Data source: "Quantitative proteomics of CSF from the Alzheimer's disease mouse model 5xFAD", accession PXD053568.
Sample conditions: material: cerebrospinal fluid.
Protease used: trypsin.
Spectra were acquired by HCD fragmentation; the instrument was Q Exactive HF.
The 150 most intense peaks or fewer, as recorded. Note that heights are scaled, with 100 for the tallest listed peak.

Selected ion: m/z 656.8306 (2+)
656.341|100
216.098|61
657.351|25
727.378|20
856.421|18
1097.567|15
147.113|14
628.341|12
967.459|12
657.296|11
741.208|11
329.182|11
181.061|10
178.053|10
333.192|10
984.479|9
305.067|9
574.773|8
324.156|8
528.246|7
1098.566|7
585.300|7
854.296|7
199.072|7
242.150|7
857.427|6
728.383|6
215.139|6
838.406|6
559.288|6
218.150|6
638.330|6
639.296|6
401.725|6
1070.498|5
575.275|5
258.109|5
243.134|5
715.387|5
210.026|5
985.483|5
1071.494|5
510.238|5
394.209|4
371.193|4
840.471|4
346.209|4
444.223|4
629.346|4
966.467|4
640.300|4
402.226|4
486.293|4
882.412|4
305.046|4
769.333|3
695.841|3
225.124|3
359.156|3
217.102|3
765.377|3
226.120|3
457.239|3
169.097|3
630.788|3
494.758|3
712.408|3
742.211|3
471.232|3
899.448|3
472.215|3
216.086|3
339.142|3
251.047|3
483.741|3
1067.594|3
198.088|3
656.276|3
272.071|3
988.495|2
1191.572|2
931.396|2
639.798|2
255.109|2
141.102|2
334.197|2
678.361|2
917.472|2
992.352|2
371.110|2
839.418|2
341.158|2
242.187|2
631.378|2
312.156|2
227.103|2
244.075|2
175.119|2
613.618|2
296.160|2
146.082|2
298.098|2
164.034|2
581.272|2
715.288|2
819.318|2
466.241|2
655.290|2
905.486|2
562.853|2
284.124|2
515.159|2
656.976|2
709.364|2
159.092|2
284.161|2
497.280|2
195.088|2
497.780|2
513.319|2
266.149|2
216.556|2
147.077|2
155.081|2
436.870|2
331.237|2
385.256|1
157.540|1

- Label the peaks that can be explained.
  147.113 (y1) | 333.192 (y2) | 559.288 (y4) | 727.378 (y6) | 856.421 (y7) | 984.479 (y8) | 1097.567 (y9) | 216.098 (b2) | 329.182 (b3) | 457.239 (b4) | 444.223 (y3-H2O) | 638.330 (y5-H2O) | 709.364 (y6-H2O) | 838.406 (y7-H2O) | 966.467 (y8-H2O) | 967.459 (y8-NH3) | 483.741 (y8-H2O++) | 198.088 (b2-H2O) | 199.072 (b2-NH3) | 312.156 (b3-NH3) | 141.102 (internal AP-CO) | 169.097 (internal AP) | 227.103 (internal PE) | 242.150 (internal QL) | 258.109 (internal QE) | 266.149 (internal APP) | 324.156 (internal PPE) | 371.193 (internal LQE) | 510.238 (internal PPEW) | 159.092 (immonium W) | 217.102 (b2 13C) | 334.197 (y2 13C) | 728.383 (y6 13C) | 857.427 (y7 13C) | 985.483 (y8 13C) | 1098.566 (y9 13C)

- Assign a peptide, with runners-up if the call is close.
  - SQLQEAPPEWK 0.99

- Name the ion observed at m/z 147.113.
  That peak, m/z 147.113, is y1: the last residue (K), charge 1+.

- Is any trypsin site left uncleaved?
  Missed cleavages: none.

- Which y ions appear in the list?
  y1, y2, y4, y6, y7, y8 and y9.

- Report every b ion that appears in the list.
  b2, b3 and b4.